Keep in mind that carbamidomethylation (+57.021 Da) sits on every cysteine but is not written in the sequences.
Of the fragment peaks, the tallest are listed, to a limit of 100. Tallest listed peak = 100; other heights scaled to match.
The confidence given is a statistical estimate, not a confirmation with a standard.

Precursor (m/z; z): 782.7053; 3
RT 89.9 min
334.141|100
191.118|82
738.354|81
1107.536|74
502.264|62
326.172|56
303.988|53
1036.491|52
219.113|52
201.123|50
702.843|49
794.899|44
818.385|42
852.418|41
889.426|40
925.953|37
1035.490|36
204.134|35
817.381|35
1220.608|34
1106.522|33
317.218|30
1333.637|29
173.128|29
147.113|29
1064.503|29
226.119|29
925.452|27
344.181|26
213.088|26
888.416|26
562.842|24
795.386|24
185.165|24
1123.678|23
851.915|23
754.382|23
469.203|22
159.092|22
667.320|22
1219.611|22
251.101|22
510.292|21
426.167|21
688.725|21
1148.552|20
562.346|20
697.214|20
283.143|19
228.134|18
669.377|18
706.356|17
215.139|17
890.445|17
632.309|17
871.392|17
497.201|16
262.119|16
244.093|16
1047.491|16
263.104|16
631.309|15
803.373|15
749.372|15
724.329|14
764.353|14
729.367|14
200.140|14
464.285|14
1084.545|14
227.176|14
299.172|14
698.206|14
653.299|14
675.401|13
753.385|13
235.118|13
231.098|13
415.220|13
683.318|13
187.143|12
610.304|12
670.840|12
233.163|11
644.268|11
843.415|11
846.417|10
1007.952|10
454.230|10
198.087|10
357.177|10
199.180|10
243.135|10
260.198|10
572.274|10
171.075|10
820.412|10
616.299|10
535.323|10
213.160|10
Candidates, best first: {"AFDYFNLAANAGNSHAM[+15.9949]AFLGK": "secure"}
Formula: C106H152N28O31S | Monoisotopic mass: 2345.0899 Da | Bonds covered: 17 of 21 | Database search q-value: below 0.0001 | Source protein: Protein sel-1 homolog 1 (SEL1L, F1MGJ5) | Protein positions: 397-418
Peaks accounted for: 147.113 = y1, 191.118 = a2, 204.134 = y2, 219.113 = b2, 299.172 = internal NLA, 317.218 = y3, 334.141 = b3, 426.167 = internal FDY, 464.285 = y4, 497.201 = b4, 535.323 = y5, 610.304 = y12(2+), 644.268 = b5, 667.320 = y13(2+), 670.840 = y14-CH4SO(2+), 702.843 = y14(2+), 706.356 = y15-CH4SO(2+), 738.354 = y15(2+), 753.385 = y7, 794.899 = y16(2+), 843.415 = y17-NH3(2+), 851.915 = y17(2+), 852.418 = y17(2+) isotope, 871.392 = b7, 890.445 = y8, 925.452 = y18(2+), 925.953 = y18(2+) isotope, 1064.503 = y20(2+), 1148.552 = y11, 1219.611 = y12, 1333.637 = y13
Probable co-eluting peptide: ETIIAFAWEPNGSK [z=2] - 231.098 = b2, 344.181 = b3, 502.264 = y5, 631.309 = y6, 817.381 = y7, 888.416 = y8, 1035.490 = y9, 1106.522 = y10

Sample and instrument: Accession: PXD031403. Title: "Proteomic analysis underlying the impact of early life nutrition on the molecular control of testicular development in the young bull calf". This sample is of Bos taurus origin. The sample: material: testes parenchyma. Peptides were generated by digestion with trypsin. Spectra were acquired by HCD fragmentation; the instrument was Q Exactive.